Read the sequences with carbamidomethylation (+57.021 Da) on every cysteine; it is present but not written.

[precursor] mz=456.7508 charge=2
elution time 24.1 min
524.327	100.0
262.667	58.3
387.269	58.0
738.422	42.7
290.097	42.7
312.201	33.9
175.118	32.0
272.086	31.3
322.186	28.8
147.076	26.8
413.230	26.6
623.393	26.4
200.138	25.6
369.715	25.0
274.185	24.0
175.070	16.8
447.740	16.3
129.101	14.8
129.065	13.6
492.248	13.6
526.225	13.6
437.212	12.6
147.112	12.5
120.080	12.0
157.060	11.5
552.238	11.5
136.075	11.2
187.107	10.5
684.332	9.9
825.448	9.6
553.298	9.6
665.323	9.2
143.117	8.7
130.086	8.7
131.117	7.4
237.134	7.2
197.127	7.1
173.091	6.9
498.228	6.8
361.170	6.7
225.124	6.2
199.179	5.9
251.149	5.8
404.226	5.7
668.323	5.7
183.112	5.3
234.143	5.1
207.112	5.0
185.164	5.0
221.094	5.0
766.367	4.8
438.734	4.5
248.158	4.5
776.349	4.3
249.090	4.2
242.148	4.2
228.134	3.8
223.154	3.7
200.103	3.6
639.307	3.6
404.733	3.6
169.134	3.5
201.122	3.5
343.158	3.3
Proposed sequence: SSDVHIVR - strong, 90%
PTMs: none
Formula: C38H65N13O13
Monoisotopic mass: 911.4825 Da
Share of listed intensity explained: 65%
Backbone bonds with an ion: 7 of 7
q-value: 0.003
Source protein: Vacuolar protein sorting-associated protein 29 (vps-29, Q86D99)
Location: 57-64
Organism: Caenorhabditis elegans
Peak identities: 147.08 a2, 157.06 b2-18, 175.07 b2, 175.12 y1, 223.15 int HI-28, 237.13 int VH, 251.15 int HI, 262.67 y4(2+), 272.09 b3-18, 274.19 y2, 290.10 b3, 312.20 y5(2+), 369.72 y6(2+), 387.27 y3, 404.23 y7-18(2+), 413.23 y7(2+), 447.74 precursor-18(2+), 498.23 a5, 524.33 y4, 526.23 b5, 623.39 y5, 639.31 b6, 738.42 y6, 825.45 y7

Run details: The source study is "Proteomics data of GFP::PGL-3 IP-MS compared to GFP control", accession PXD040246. Sample species: Caenorhabditis elegans. Recorded for this sample: material: embryos; treatment: heat stress (26 °C); extract: GFP-Trap immunoprecipitation. Enzyme used for proteolysis: trypsin. The fragmentation method was HCD, and the measurements were made on Orbitrap Exploris 480.